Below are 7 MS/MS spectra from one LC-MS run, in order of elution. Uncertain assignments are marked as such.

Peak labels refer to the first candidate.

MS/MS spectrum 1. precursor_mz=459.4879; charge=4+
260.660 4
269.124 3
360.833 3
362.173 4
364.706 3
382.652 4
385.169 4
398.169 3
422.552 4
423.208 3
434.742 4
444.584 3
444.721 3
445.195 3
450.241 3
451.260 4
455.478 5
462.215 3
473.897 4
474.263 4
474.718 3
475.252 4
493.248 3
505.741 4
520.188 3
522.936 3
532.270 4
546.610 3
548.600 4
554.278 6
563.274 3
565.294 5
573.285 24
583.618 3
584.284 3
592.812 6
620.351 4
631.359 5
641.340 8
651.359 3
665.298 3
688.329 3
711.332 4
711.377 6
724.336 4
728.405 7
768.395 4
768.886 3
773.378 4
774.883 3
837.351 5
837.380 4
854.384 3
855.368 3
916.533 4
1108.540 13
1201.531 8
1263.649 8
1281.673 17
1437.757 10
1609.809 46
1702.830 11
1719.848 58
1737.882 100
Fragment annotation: 269.124: b5-NH3²⁺ | 364.706: y6²⁺ | 398.169: b4 | 554.278: b5 | 592.812: y10²⁺ | 631.359: y5 | 641.340: y11²⁺ | 711.377: y6-NH3 | 728.405: y6 | 768.395: y13-NH3²⁺ | 1263.649: y11-H2O | 1281.673: y11 | 1437.757: y12 | 1609.809: y14 | 1719.848: y15-H2O | 1737.882: y15
Top hit: PQGDRPQGDRPQQTVR
Match probability: 0.80
Not ruled out: anything else (0.20)
Neutral mass: 1833.922 Da

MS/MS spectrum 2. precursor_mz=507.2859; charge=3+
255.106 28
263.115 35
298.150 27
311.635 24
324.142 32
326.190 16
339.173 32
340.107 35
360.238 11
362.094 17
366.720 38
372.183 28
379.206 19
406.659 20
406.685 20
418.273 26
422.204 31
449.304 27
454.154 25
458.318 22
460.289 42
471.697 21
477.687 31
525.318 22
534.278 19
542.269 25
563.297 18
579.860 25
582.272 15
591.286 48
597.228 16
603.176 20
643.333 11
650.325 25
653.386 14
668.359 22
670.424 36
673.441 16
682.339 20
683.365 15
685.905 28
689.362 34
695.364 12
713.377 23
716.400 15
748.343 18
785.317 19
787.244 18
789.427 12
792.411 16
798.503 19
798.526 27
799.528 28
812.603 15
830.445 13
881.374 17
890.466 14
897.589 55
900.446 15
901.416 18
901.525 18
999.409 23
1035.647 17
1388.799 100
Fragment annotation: 449.304: y8²⁺ | 460.289: y4 | 579.860: y11-H2O²⁺ | 591.286: internal PDAAHV | 670.424: y6 | 685.905: y13-H2O²⁺ | 798.526: y7 | 897.589: y8 | 1388.799: y13
Top hit: MPDAAHVKPLTALR
Match probability: 0.90
Not ruled out: n/a
Calculated mass: 1518.8341 Da
Cleavages seen: 5 of 13
Species: Caulobacter vibrioides
Neutral mass: 1518.836 Da

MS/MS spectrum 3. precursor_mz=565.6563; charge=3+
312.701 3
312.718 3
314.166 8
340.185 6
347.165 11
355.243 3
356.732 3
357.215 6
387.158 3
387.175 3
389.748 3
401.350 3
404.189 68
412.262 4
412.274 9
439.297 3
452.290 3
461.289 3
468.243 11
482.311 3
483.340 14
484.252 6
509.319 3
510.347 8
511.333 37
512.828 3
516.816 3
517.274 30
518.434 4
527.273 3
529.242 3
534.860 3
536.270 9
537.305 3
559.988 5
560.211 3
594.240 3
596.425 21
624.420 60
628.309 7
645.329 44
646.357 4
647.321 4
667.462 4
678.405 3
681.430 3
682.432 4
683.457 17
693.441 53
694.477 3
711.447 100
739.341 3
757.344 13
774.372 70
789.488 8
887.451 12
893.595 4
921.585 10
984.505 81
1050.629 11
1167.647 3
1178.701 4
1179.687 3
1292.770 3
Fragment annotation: 312.718: b6²⁺ | 314.166: y6-H2O²⁺ | 340.185: internal PIE | 347.165: y3 | 355.243: b3 | 357.215: internal GVLS | 387.158: y4-NH3 | 404.189: y4 | 412.262: b4 | 452.290: b9-H2O²⁺ | 461.289: b9²⁺ | 468.243: internal PIEQ | 483.340: a5 | 484.252: y9-NH3²⁺ | 511.333: b5 | 516.816: b10-H2O²⁺ | 517.274: y5 | 527.273: y10-H2O²⁺ | 536.270: y10²⁺ | 559.988: p-NH3³⁺ | 596.425: a6 | 624.420: b6 | 628.309: y6-NH3 | 645.329: y6 | 683.457: a7 | 693.441: b7-H2O | 711.447: b7 | 757.344: y7-NH3 | 774.372: y7 | 887.451: y8 | 893.595: a9 | 921.585: b9 | 984.505: y9 | 1050.629: b10 | 1178.701: b11
Top hit: RVVGVLSPIEQLGGDR
Match probability: 0.99
Not ruled out: n/a
Calculated mass: 1693.9475 Da
Cleavages seen: 11 of 15
Species: Caulobacter vibrioides
Neutral mass: 1693.947 Da

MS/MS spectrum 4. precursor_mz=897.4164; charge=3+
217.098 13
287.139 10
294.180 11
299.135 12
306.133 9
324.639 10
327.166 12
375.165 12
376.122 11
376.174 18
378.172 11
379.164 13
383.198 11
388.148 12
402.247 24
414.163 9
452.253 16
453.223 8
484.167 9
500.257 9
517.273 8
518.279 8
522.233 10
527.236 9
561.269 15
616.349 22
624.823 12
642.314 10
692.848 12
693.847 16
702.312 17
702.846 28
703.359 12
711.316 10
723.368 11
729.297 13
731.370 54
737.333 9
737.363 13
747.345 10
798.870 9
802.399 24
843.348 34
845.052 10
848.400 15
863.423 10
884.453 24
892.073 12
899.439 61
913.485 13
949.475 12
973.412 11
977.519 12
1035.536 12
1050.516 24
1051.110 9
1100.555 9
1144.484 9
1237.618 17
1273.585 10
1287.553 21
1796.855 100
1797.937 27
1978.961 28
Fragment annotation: 287.139: a3 | 294.180: y2 | 452.253: y4 | 484.167: b5-NH3 | 692.848: y13²⁺ | 729.297: b7 | 798.870: y16-NH3²⁺ | 843.348: b8 | 884.453: y8
Top hit: QGEADEVNFSGATLDGSQFEGVSAFK
Match probability: 0.60
Not ruled out: anything else (0.40)
Neutral mass: 2689.227 Da

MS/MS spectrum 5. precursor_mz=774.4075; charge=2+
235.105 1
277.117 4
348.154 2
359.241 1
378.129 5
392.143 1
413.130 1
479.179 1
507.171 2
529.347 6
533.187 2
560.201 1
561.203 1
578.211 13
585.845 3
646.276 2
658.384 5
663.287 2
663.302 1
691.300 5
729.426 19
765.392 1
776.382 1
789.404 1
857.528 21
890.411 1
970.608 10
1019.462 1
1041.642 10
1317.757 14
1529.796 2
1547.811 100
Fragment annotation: 277.117: internal FE | 348.154: internal FEA | 359.241: y3 | 378.129: b3 | 392.143: internal DFE | 479.179: a4 | 507.171: b4 | 529.347: y5 | 560.201: b5-H2O | 578.211: b5 | 585.845: y11²⁺ | 658.384: y6 | 663.302: a6 | 691.300: b6 | 729.426: y7 | 765.392: p-H2O²⁺ | 857.528: y8 | 970.608: y9 | 1019.462: b9 | 1041.642: y10 | 1317.757: y12 | 1547.811: p
Top hit: DDFEALKAEVAALR
Match probability: 0.99
Not ruled out: n/a
Calculated mass: 1546.7991 Da
Cleavages seen: 9 of 13
Species: Caulobacter vibrioides
Neutral mass: 1546.800 Da

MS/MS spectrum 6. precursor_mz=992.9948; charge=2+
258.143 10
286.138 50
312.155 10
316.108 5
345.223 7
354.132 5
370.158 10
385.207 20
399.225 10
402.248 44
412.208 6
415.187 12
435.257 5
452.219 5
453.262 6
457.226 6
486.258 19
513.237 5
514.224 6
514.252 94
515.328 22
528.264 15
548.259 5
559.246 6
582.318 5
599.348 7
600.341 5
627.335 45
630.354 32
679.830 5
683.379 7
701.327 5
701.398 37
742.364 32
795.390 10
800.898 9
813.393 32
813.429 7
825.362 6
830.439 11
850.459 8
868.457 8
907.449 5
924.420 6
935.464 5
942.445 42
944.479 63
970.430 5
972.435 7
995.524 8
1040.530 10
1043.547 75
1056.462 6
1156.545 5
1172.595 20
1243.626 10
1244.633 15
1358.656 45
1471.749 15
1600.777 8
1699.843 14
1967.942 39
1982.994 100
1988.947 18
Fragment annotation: 258.143: a3 | 286.138: b3 | 345.223: y3 | 385.207: b4 | 399.225: internal GLVE | 402.248: y4 | 457.226: internal VELD | 486.258: a5 | 514.252: b5 | 515.328: y5 | 627.335: b6 | 630.354: y6 | 679.830: y13²⁺ | 683.379: y7-H2O | 701.398: y7 | 742.364: b7 | 795.390: b8-H2O | 800.898: y15²⁺ | 813.393: b8 | 830.439: y8 | 924.420: b9-H2O | 935.464: y18²⁺ | 942.445: b9 | 944.479: y9 | 1043.547: y10 | 1172.595: y11 | 1243.626: y12 | 1244.633: y12 M+1 | 1358.656: y13 | 1471.749: y14 | 1600.777: y15 | 1699.843: y16
Top hit: DGLVELDAEVNEADLGGIR
Match probability: 0.99
Not ruled out: n/a
Calculated mass: 1983.9749 Da
Cleavages seen: 15 of 18
Species: Caulobacter vibrioides
Neutral mass: 1983.975 Da

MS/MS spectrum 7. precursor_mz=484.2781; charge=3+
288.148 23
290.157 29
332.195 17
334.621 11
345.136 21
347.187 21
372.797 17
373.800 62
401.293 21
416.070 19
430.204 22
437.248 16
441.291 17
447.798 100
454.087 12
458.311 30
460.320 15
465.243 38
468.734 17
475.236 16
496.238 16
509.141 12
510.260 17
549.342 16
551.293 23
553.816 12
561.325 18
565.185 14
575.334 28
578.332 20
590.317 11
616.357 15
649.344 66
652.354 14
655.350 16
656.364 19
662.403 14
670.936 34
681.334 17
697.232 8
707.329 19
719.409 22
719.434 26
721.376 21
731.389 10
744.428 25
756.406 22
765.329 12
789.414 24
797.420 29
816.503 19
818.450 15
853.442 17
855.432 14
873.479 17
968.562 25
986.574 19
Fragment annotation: 401.293: y3 | 437.248: y9²⁺ | 441.291: y4-NH3 | 458.311: y4 | 465.243: b4 | 553.816: y11-NH3²⁺ | 578.332: b5 | 662.403: y6 | 719.409: y7 | 789.414: b8 | 873.479: y9 | 986.574: y10
Top hit: DVLHIGPGGFGLLR
Match probability: 0.90
Not ruled out: n/a
Calculated mass: 1449.8092 Da
Cleavages seen: 6 of 13
Species: Caulobacter vibrioides
Neutral mass: 1449.812 Da

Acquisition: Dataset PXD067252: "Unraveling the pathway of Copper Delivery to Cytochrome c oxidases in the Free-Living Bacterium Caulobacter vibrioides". Organism of origin: Caulobacter vibrioides NA1000. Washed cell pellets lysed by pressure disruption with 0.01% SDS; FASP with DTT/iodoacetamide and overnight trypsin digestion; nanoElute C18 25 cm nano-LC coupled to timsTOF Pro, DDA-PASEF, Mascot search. Conditions of this sample: strain: NA1000; material: whole cells. The proteins underwent trypsin digestion. Acquisition instrument: timsTOF Pro.